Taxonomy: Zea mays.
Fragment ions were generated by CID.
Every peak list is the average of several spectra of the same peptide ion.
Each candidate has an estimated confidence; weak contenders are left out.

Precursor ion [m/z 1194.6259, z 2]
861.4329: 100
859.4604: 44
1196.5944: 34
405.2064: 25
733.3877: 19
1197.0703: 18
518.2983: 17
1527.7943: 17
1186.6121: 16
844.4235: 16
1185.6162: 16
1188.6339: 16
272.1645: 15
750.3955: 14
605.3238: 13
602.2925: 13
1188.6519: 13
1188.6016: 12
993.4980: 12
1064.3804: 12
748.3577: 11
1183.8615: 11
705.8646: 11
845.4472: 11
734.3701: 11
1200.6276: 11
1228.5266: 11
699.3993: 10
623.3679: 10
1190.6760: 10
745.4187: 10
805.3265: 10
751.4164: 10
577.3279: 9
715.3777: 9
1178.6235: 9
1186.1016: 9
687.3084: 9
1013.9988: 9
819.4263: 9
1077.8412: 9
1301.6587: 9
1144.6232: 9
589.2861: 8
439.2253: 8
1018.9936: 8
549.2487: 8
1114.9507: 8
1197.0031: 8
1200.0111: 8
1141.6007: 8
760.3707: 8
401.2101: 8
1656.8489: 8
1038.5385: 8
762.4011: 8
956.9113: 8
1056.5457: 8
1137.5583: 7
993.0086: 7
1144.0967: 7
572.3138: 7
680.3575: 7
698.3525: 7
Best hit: LYQLSQQPEITLDPTLFEPR
Conf.: very high
Calculated monoisotopic mass: 2387.2373 Da | Residues the ladder does not order: L1-Y2, P8-I10, L12-D13, T15-F17, P19-R20
Ion assignments: 272.1645 = y2 +PR, 401.2101 = y3 +E, 762.4011 = y6 +TLF, 859.4604 = y7 +P, 1188.6339 = y10 +TLD, 1527.7943 = y13 +PEI, 1056.5457 = y18(2+), 405.2064 = b3 +LYQ, 518.2983 = b4 +L, 605.3238 = b5 +S, 733.3877 = b6 +Q, 861.4329 = b7 +Q, 1200.6276 = b10 +PEI, 1301.6587 = b11 +T, 819.4263 = y14-H2O(2+), 715.3777 = b6-H2O, 844.4235 = b7-NH3, 577.3279 = a5, 1185.6162 = precursor-H2O(2+), 1186.1016 = precursor-NH3(2+), 1186.6121 = precursor-NH3(2+) M+1